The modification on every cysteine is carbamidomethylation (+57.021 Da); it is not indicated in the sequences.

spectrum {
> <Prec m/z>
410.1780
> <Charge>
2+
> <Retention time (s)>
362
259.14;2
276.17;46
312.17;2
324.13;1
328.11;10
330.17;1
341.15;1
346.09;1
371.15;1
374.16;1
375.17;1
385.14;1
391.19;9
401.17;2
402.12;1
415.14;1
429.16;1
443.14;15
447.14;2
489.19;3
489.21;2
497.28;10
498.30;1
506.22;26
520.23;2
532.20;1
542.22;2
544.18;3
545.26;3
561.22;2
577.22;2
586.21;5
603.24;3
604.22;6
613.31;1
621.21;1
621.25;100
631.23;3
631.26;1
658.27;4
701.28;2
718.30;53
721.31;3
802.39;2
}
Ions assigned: 276.17 is y2, 391.19 is y3, 506.22 is y4, 621.25 is y5, 718.30 is y6, 429.16 is b4, 259.14 is y2-NH3, 374.16 is y3-NH3, 489.19 is y4-NH3, 603.24 is y5-H2O, 604.22 is y5-NH3, 401.17 is p-H2O 2+, 328.11 is internal PDD, 346.09 is internal DDD, 443.14 is internal PDDD, 447.14 is internal DDDT
Sequence: TPDDDTR
Reliability: confident, 99%
Mods: none | Error: +1.0 ppm | Intensity explained: 82% | Protein match: Bifunctional protein PutA (putA, A0A0H3C5Q1) | Taxon: Caulobacter vibrioides

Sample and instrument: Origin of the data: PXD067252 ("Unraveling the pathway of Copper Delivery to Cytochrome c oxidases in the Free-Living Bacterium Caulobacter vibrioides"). The sample was obtained from Caulobacter vibrioides NA1000. Sample details: strain: NA1000; material: whole cells. The digestion used trypsin. MS/MS acquired on timsTOF Pro.